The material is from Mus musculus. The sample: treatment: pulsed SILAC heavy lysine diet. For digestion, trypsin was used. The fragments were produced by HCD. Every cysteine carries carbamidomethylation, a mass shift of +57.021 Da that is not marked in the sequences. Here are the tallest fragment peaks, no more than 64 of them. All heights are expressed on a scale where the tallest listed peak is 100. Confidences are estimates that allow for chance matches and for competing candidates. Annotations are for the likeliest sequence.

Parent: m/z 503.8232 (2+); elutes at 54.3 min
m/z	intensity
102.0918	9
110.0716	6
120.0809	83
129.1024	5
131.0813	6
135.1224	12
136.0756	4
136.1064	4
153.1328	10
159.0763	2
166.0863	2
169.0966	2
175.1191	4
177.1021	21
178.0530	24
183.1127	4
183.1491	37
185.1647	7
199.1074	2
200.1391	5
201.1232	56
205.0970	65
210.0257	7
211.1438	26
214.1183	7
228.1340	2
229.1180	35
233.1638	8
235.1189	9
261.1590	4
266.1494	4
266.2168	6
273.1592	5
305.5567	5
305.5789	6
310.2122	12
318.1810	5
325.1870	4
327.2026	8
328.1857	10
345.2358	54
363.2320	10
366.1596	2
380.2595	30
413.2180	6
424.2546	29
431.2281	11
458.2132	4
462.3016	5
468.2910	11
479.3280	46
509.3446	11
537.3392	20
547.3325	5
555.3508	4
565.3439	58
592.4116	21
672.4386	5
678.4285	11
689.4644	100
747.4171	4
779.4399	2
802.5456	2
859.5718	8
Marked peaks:
| m/z | ion |
|---|---|
| 153.1328 | y1+ |
| 266.2168 | y2+ |
| 380.2595 | y3+ |
| 479.3280 | y4+ |
| 592.4116 | y5+ |
| 689.4644 | y6+ |
| 345.2358 | y6++ |
| 802.5456 | y7+ |
| 859.5718 | y8+ |
| 205.0970 | b2+ |
| 318.1810 | b3+ |
| 135.1224 | y1-H2O+ |
| 136.1064 | y1-NH3+ |
| 363.2320 | y3-NH3+ |
| 462.3016 | y4-NH3+ |
| 672.4386 | y6-NH3+ |
| 177.1021 | a2+ |
| 183.1491 | internal LP-CO |
| 200.1391 | internal NL-CO |
| 211.1438 | internal LP |
| 214.1183 | internal VN |
| 228.1340 | internal NL |
| 310.2122 | internal PIV |
| 327.2026 | internal IVN |
| 424.2546 | internal PIVN |
| 537.3392 | internal PIVNL |
| 120.0809 | imm(F) |
Call: FGLPIVNLK[Label:13C(6)] - secure, 99%
Modifications: a heavy SILAC label on K9
Monoisotopic mass: 1005.6318 Da
Precursor error: +0.0 ppm
Matched intensity: 64%
Backbone bonds with an ion: 8 of 8
Taxon: Mus musculus